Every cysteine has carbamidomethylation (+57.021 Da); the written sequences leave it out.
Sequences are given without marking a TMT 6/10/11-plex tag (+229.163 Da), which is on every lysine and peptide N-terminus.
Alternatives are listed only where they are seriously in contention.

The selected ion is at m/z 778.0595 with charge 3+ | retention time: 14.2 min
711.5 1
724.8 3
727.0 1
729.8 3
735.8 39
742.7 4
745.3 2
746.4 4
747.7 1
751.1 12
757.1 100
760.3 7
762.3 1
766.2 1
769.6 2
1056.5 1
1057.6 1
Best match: M(ox)KEGM(ox)SNNSTTSISQAR
How sure: 60%
Measured neutral mass: 2331.157 Da
Ions assigned: {"y14^2 or b9^2": 735.8}

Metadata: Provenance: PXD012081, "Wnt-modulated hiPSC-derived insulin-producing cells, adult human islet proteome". Organism of origin: Homo sapiens. Recorded for this sample: run type: fraction series; material: hiPSC-derived pancreatic endocrine cells and adult pancreatic islets (mixed in TMT pool); extract: basic pH reversed-phase peptide fraction. Proteolytic enzyme: trypsin. For these measurements the instrument was Orbitrap Fusion and fragmentation was done by CID. Fragment masses are of low resolution, good to about 0.5 m/z.